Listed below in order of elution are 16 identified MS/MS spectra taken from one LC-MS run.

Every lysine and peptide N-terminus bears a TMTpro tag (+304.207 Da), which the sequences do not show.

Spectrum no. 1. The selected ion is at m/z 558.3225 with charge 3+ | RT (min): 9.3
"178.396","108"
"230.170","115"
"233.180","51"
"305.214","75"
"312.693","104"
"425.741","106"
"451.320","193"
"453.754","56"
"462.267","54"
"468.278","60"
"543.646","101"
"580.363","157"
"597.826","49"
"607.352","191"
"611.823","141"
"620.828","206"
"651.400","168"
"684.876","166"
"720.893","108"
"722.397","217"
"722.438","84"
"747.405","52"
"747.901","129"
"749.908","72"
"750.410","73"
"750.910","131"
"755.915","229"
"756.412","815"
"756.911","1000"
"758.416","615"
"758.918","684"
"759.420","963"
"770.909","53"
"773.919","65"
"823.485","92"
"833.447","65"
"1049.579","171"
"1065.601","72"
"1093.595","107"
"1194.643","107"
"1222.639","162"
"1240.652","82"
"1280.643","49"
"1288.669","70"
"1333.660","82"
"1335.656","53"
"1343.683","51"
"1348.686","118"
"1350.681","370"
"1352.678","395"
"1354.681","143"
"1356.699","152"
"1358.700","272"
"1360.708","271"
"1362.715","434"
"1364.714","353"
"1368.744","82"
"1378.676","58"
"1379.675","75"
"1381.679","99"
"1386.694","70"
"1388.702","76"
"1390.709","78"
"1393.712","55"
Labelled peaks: 305.214 is intact tag, 312.693 is b2^2, 425.741 is b4^2, 451.320 is y1, 468.278 is b1, 580.363 is y2, 607.352 is b2-NH3, 611.823 is b8^2, 651.400 is y3, 722.438 is y4, 823.485 is y5, 833.447 is b4-NH3, 1049.579 is y7, 1065.601 is a7, 1093.595 is b7, 1194.643 is a8, 1222.639 is b8
Ranked matches:
1) YRPETAAEK | 99%

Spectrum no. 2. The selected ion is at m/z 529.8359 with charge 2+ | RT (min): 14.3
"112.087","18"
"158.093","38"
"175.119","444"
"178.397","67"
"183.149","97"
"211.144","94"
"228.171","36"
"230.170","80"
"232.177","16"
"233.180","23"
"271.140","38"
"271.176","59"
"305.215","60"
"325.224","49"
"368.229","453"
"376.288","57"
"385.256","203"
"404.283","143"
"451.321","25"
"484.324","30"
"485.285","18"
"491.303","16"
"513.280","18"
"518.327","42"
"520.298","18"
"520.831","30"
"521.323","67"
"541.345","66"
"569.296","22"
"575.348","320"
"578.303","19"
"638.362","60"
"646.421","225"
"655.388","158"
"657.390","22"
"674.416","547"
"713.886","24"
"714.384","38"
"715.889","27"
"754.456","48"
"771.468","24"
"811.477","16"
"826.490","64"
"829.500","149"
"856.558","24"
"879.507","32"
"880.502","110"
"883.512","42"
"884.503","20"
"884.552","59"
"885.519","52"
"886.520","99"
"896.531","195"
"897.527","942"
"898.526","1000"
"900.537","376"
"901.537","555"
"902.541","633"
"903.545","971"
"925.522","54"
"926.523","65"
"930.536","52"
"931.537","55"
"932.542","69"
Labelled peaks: 112.087 is imm. R-NH3, 158.093 is y1-NH3, 175.119 is y1, 271.140 is internal NGV, 271.176 is y5^2, 305.215 is intact tag, 368.229 is y3-NH3, 376.288 is a1, 385.256 is y3, 404.283 is b1, 484.324 is y4, 518.327 is b2, 520.831 is p-H2O^2, 521.323 is p-NH3^2, 541.345 is y5, 575.348 is b3, 638.362 is y6-NH3, 646.421 is a4, 655.388 is y6, 657.390 is b4-NH3, 674.416 is b4, 771.468 is b5, 856.558 is a6, 884.552 is b6
Ranked matches:
1) VNGVPLR | 99%

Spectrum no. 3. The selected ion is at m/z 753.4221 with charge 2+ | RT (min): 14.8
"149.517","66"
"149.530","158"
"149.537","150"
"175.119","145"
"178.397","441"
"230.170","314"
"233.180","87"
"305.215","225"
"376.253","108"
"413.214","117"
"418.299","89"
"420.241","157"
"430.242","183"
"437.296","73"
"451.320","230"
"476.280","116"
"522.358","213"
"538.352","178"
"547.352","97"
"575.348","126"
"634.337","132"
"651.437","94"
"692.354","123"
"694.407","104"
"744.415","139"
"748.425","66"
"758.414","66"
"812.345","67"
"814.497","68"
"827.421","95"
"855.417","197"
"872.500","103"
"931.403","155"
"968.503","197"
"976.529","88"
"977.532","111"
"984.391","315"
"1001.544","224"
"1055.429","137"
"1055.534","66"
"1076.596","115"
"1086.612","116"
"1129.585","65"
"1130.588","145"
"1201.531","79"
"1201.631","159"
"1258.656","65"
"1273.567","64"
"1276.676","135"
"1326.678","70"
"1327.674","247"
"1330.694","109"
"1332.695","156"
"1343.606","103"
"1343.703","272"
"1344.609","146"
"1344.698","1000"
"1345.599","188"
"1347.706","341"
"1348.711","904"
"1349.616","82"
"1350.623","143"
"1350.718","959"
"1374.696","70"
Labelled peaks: 305.215 is intact tag, 420.241 is b1, 451.320 is y1, 538.352 is y2, 651.437 is y3, 692.354 is b4, 744.415 is p-H2O^2, 814.497 is y4, 827.421 is a5, 855.417 is b5, 968.503 is b6, 1055.534 is b7, 1086.612 is y7
Ranked matches:
1) DGTNYLSK | 90%
Probably co-isolated: AEELTQVPSAR [z=2] - 175.119 is y1, 430.242 is y4, 634.337 is b3, 758.414 is y7, 976.529 is b6, 1129.585 is y10

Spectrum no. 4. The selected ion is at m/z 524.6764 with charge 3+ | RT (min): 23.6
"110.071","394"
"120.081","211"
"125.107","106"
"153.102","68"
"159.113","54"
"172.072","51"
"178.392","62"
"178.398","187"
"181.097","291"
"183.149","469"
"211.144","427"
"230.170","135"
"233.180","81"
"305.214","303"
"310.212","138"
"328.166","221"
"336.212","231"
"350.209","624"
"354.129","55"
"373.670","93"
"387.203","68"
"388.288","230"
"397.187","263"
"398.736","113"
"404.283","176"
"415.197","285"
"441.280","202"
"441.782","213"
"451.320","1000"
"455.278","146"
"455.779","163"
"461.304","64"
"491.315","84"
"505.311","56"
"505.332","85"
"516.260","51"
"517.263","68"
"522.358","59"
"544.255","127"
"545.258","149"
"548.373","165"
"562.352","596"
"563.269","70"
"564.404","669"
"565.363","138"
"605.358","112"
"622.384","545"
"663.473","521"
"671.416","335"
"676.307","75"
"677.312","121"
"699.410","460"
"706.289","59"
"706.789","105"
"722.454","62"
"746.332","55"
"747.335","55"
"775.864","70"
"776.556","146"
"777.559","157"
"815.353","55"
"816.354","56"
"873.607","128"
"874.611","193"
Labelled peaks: 110.071 is imm. H, 305.214 is intact tag, 310.212 is internal PLV, 350.209 is b4^2, 398.736 is b5^2, 404.283 is b1, 451.320 is y1, 455.278 is b6^2, 455.779 is b6^2 iso1, 505.332 is b2, 562.352 is b3, 564.404 is y2, 663.473 is y3, 671.416 is a4, 699.410 is b4, 776.556 is y4, 873.607 is y5
Ranked matches:
1) VTGHPLVLK | 99%

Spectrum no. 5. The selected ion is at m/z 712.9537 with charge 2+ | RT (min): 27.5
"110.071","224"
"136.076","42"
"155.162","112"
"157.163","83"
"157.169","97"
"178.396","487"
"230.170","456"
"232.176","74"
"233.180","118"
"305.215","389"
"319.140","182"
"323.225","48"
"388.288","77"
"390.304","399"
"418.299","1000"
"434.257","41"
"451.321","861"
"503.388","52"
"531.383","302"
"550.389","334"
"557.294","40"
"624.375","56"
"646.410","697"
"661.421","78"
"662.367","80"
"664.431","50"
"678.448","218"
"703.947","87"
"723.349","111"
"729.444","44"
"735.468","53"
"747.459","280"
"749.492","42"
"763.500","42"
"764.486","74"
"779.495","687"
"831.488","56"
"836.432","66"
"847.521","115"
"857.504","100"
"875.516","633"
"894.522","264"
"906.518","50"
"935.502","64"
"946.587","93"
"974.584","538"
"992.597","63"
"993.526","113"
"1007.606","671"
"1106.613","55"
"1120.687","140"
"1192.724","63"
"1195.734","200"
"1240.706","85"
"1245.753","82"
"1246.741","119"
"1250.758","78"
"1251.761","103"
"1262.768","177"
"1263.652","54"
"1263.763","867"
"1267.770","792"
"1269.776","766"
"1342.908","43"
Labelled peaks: 305.215 is intact tag, 390.304 is a1, 418.299 is b1, 451.321 is y1, 503.388 is a2, 531.383 is b2, 550.389 is y2, 646.410 is b3, 661.421 is y3-NH3, 678.448 is y3, 703.947 is p-H2O^2, 729.444 is b4-H2O, 747.459 is b4, 779.495 is y4, 847.521 is a5, 857.504 is b5-H2O, 875.516 is b5, 894.522 is y5, 946.587 is a6, 974.584 is b6, 1007.606 is y6
Ranked matches:
1) ILDTQVK | 99%

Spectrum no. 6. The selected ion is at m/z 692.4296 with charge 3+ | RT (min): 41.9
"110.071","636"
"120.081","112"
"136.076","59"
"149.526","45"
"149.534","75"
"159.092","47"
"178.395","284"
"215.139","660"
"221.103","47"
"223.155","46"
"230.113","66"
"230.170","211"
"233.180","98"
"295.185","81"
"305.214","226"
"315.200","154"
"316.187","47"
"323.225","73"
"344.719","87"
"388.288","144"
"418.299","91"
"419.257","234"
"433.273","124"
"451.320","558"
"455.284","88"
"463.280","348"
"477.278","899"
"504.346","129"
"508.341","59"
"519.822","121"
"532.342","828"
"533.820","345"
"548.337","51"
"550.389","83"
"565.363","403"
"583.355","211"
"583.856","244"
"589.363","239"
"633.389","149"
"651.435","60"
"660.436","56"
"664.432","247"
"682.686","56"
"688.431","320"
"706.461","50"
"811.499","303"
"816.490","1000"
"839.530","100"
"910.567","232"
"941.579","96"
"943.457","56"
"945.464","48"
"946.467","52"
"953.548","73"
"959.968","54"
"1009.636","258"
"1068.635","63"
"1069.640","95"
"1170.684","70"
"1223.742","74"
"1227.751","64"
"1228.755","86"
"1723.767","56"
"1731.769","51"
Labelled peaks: 110.071 is imm. H, 120.081 is imm. F, 305.214 is intact tag, 433.273 is b1, 451.320 is y1, 477.278 is b6^2, 504.346 is a2, 532.342 is b2, 533.820 is b7^2, 548.337 is y2-NH3, 565.363 is y2, 583.355 is b8^2, 583.856 is b8^2 iso1, 589.363 is b3, 660.436 is a4, 664.432 is y3, 688.431 is b4, 811.499 is y4, 816.490 is b5, 910.567 is y5, 953.548 is b6, 1009.636 is y6
Ranked matches:
1) QVGVQHIVVFVNK | 99%

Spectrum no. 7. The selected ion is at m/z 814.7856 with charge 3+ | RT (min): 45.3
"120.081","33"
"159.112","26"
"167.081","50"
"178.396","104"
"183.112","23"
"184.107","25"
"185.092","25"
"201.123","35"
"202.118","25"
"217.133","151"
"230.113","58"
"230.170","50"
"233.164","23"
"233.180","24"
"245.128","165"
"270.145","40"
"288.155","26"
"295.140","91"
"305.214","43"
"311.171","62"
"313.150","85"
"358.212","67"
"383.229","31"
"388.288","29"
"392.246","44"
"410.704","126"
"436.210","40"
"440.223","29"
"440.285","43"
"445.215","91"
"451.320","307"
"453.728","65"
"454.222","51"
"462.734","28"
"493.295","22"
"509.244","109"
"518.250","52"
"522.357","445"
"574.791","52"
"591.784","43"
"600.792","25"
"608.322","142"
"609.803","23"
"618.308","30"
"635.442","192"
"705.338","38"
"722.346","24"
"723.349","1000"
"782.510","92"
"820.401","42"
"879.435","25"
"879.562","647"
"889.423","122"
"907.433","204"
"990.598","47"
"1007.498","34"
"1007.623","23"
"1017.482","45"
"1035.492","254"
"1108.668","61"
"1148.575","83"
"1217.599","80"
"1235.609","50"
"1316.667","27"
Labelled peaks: 120.081 is imm. F, 167.081 is internal PS-H2O, 183.112 is internal LS-H2O, 185.092 is internal PS, 201.123 is internal LS, 202.118 is internal TQ-CO, 217.133 is internal PF-CO, 230.113 is internal TQ, 245.128 is internal PF, 270.145 is internal SVT-H2O, 288.155 is internal SVT, 295.140 is internal PSQ-H2O, 305.214 is intact tag, 313.150 is internal PSQ, 358.212 is internal PFI, 392.246 is b1, 440.285 is y5^2, 451.320 is y1, 493.295 is b2, 522.357 is y2, 608.322 is b3, 635.442 is y3, 705.338 is b4-H2O, 723.349 is b4, 782.510 is y4, 820.401 is b5, 879.435 is a6, 879.562 is y5, 889.423 is b6-H2O, 907.433 is b6, 990.598 is y6-NH3, 1007.498 is a7, 1007.623 is y6, 1017.482 is b7-H2O, 1035.492 is b7, 1108.668 is y7, 1148.575 is b8, 1217.599 is b9-H2O, 1235.609 is b9, 1316.667 is b10-H2O
Ranked matches:
1) STDDPSQLSVTQPFIAK | 99%

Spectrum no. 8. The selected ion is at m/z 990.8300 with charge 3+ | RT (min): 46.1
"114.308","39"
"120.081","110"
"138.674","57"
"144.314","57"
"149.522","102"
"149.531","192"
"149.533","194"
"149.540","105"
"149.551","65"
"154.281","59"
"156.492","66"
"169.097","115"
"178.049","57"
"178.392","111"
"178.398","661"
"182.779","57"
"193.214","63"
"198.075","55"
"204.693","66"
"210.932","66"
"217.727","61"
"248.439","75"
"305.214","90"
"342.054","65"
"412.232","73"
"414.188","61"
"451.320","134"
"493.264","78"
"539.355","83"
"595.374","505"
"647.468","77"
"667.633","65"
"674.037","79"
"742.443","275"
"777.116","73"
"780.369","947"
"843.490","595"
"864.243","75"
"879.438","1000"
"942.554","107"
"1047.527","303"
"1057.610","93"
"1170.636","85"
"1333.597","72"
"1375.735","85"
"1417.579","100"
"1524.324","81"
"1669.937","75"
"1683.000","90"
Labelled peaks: 120.081 is imm. F, 169.097 is internal PA, 305.214 is intact tag, 451.320 is y1, 595.374 is y3, 742.443 is y4, 780.369 is b5, 843.490 is y5, 879.438 is b6, 942.554 is y6, 1047.527 is b8, 1170.636 is y8
Ranked matches:
1) SDSADVPAFSNSNGFNNVTFGSK | 90%

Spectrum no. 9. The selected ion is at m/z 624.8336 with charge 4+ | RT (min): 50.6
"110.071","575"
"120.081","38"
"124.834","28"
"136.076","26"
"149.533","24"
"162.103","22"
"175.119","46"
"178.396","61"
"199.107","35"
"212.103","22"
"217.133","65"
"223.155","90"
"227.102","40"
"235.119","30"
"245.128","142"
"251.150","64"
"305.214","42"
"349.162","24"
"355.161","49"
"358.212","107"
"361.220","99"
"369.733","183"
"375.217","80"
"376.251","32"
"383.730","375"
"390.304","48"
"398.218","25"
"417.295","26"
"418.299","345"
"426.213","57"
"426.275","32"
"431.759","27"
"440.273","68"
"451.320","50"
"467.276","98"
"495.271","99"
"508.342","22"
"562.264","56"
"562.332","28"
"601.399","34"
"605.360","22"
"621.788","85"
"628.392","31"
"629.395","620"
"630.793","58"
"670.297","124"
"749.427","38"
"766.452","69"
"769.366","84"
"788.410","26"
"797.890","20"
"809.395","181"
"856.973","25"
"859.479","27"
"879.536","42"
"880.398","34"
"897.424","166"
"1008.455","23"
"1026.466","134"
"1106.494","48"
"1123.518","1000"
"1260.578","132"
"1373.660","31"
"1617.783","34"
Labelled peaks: 110.071 is imm. H, 120.081 is imm. F, 136.076 is imm. Y, 175.119 is y1, 199.107 is internal PE-CO, 212.103 is internal PN, 217.133 is internal PF-CO, 223.155 is internal HL-CO, 227.102 is internal PE, 235.119 is internal HP, 245.128 is internal PF, 251.150 is internal HL, 305.214 is intact tag, 349.162 is internal PNH, 355.161 is internal PEQ, 358.212 is internal LPF, 375.217 is b4-NH3^2, 383.730 is b4^2, 390.304 is a1, 398.218 is internal FLH, 418.299 is b1, 431.759 is b5-NH3^2, 440.273 is b5^2, 495.271 is internal HLPF, 562.264 is y9^2, 562.332 is b7^2, 601.399 is a3, 621.788 is y10-H2O^2, 629.395 is b3, 630.793 is y10^2, 670.297 is y5, 749.427 is b4-NH3, 766.452 is b4, 769.366 is y6, 809.395 is y13^2, 879.536 is b5, 880.398 is y7-NH3, 897.424 is y7, 1008.455 is y8-H2O, 1026.466 is y8, 1106.494 is y9-NH3, 1123.518 is y9, 1260.578 is y10, 1373.660 is y11, 1617.783 is y13
Ranked matches:
1) IPNHLPFLHPEQVSNYMR | 99%

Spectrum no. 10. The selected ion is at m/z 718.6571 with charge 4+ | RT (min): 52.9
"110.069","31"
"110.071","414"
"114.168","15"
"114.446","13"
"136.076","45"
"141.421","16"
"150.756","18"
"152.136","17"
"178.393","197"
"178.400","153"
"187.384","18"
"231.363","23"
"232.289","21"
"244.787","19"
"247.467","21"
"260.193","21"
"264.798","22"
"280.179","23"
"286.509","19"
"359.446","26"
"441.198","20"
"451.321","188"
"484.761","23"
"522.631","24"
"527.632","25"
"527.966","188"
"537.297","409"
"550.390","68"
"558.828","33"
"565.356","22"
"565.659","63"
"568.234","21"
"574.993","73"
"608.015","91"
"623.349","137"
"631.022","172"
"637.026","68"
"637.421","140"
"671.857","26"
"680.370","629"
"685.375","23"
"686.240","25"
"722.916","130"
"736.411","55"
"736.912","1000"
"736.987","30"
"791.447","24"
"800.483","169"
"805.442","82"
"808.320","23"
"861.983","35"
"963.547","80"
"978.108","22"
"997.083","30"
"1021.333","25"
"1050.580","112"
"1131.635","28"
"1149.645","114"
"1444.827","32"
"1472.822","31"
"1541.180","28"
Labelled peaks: 110.071 is imm. H, 136.076 is imm. Y, 451.321 is y1, 537.297 is b11^3, 550.390 is y2, 558.828 is b7^2, 574.993 is b12^3, 608.015 is b13^3, 623.349 is b8^2, 637.026 is b14^3, 637.421 is y3, 671.857 is b9-NH3^2, 680.370 is b9^2, 736.912 is b10^2, 800.483 is y4, 805.442 is b11^2, 861.983 is b12^2, 963.547 is y5, 1050.580 is y6, 1131.635 is y7-H2O, 1149.645 is y7, 1444.827 is a10, 1472.822 is b10
Ranked matches:
1) RPPFNSIENLHIVSYYSVK | 99%

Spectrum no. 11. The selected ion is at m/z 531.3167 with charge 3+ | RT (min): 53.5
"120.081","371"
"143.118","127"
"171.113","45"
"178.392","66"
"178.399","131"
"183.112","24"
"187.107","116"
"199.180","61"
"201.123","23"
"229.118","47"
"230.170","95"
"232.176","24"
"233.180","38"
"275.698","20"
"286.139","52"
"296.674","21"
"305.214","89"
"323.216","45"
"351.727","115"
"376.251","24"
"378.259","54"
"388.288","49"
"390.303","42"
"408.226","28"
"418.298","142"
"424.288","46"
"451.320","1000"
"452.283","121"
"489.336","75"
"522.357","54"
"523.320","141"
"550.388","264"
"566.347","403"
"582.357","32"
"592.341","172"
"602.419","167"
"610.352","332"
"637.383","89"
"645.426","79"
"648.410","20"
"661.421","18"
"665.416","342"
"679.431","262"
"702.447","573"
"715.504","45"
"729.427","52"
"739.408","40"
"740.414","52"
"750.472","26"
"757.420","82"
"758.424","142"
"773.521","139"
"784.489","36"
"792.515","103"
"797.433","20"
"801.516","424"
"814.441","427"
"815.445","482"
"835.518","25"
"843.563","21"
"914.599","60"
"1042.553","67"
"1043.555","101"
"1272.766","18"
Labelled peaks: 120.081 is imm. F, 143.118 is internal GI-CO, 171.113 is internal GI, 201.123 is internal ID-CO, 229.118 is internal ID, 275.698 is y2^2, 286.139 is internal GID, 305.214 is intact tag, 424.288 is a1, 451.320 is y1, 452.283 is b1, 523.320 is b2, 550.388 is y2, 582.357 is a3, 592.341 is b3-H2O, 610.352 is b3, 665.416 is y3, 729.427 is a4, 739.408 is b4-H2O, 757.420 is b4, 814.441 is b5, 835.518 is y5, 1042.553 is b7
Ranked matches:
1) FASFGIDVK | 99%

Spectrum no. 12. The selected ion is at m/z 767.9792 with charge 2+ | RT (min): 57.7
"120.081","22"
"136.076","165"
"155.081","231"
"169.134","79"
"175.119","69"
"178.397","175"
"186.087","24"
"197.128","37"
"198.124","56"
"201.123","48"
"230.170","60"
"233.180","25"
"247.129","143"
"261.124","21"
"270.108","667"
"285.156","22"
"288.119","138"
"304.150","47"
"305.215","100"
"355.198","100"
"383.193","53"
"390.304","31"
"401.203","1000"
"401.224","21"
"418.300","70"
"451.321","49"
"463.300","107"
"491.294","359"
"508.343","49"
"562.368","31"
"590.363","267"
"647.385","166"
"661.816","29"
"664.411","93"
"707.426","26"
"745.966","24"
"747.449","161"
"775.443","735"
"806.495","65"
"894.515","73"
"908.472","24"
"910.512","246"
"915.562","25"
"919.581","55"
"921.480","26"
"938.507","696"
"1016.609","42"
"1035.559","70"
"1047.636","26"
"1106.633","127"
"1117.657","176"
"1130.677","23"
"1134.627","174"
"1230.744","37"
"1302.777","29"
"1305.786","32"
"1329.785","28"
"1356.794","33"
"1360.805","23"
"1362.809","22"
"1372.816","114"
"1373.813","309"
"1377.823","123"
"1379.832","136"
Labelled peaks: 175.119 is y1, 305.215 is intact tag, 390.304 is a1, 418.300 is b1, 707.426 is b4, 806.495 is b5, 915.562 is y8, 919.581 is b6, 1016.609 is y9, 1047.636 is b7, 1117.657 is y10, 1130.677 is b8-H2O
Ranked matches:
1) ITTSVLQTIVR | 90%

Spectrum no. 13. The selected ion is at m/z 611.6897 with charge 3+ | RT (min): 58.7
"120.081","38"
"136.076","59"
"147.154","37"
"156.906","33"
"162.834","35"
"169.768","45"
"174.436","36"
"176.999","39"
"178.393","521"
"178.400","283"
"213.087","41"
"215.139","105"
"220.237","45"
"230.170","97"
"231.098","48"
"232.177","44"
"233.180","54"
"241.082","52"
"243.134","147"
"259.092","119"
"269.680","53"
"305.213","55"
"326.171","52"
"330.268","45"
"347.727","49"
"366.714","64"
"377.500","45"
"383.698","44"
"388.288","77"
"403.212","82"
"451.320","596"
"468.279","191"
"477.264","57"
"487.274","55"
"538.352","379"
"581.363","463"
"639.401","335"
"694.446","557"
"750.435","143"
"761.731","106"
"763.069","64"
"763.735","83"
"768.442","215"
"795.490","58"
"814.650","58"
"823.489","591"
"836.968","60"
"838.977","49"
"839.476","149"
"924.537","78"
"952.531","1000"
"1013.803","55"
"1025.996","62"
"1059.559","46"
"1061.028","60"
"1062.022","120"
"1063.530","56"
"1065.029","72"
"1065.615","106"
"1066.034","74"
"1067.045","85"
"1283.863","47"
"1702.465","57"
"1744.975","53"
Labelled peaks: 136.076 is imm. Y, 213.087 is internal ET-H2O, 215.139 is internal LE-CO, 231.098 is internal ET, 241.082 is internal EE-H2O, 243.134 is internal LE, 259.092 is internal EE, 269.680 is y2^2, 305.213 is intact tag, 451.320 is y1, 468.279 is b1, 538.352 is y2, 581.363 is b2, 639.401 is y3, 694.446 is b3, 750.435 is y4-H2O, 768.442 is y4, 795.490 is a4, 823.489 is b4, 924.537 is a5, 952.531 is b5, 1065.615 is b6
Ranked matches:
1) YLLEELETSK | 99%

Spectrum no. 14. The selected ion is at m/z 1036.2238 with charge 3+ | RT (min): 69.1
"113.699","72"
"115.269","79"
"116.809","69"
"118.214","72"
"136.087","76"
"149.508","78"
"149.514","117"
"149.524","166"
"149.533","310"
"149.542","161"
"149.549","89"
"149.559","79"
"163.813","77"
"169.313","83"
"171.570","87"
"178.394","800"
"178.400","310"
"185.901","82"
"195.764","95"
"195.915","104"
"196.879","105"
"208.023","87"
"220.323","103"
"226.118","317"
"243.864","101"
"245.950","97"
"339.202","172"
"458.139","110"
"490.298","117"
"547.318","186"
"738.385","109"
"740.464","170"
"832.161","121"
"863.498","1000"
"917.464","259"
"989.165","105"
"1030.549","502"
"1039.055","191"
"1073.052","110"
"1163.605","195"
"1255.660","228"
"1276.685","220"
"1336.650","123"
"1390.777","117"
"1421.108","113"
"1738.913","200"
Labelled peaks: 226.118 is internal AGP, 339.202 is internal LPQ, 490.298 is b2, 547.318 is b3, 863.498 is y7, 917.464 is b7, 1030.549 is b8, 1039.055 is y18^2, 1163.605 is y10, 1255.660 is b10, 1276.685 is y11, 1738.913 is y15
Ranked matches:
1) NAGPESGLPQIPDHLLNADPYITITR | 90%

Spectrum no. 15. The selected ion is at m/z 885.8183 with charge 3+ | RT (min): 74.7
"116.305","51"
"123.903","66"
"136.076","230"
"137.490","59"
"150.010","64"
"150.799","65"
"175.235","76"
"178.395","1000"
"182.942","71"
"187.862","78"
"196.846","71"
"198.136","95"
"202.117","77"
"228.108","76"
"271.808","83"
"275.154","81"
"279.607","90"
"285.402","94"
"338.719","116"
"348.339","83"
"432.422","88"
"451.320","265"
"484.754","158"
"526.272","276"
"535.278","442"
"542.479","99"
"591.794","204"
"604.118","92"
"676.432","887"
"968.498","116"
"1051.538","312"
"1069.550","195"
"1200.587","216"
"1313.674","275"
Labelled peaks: 136.076 is imm. Y, 338.719 is y3^2, 451.320 is y1, 676.432 is y3, 968.498 is b6, 1051.538 is b7-H2O, 1069.550 is b7, 1200.587 is b8, 1313.674 is b9
Ranked matches:
1) GLTYNDTMLYYLNLPQK | 90%

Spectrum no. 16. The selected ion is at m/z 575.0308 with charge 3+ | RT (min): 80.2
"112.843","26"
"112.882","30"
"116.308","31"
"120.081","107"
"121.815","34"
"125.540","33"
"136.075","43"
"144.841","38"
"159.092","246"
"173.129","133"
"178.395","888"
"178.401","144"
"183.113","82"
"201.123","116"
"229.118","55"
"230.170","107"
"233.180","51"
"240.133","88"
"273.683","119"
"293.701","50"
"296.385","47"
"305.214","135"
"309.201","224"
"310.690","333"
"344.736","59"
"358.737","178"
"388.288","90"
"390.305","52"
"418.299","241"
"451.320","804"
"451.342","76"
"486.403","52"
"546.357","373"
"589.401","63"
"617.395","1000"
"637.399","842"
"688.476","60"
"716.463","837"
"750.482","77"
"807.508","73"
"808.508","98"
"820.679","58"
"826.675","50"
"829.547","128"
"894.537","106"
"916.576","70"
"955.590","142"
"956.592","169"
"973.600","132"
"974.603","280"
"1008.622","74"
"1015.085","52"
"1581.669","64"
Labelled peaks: 159.092 is imm. W, 173.129 is internal LS-CO, 183.113 is internal LS-H2O, 201.123 is internal LS, 305.214 is intact tag, 310.690 is y2-NH3^2, 390.305 is a1, 418.299 is b1, 451.320 is y1, 546.357 is b2, 589.401 is a3, 617.395 is b3, 637.399 is y2, 716.463 is b4, 750.482 is y3, 807.508 is y4, 829.547 is b5, 894.537 is y5, 916.576 is b6, 955.590 is b7-H2O, 956.592 is b7-H2O iso1, 973.600 is b7
Ranked matches:
1) IQAVLSGIWK | 99%

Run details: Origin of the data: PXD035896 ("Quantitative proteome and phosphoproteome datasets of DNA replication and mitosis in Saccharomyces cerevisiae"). Organism(s): Saccharomyces cerevisiae. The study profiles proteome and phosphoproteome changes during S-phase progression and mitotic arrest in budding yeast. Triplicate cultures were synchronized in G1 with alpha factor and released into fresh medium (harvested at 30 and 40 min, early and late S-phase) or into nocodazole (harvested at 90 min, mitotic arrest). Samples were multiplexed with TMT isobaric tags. The sample: strain: W303; material: cells; genotype: wild type; medium: YEPD (yeast extract, peptone, glucose); method: TMT isobaric labelling. Proteins were proteolysed with trypsin. MS2 fragmentation method: HCD.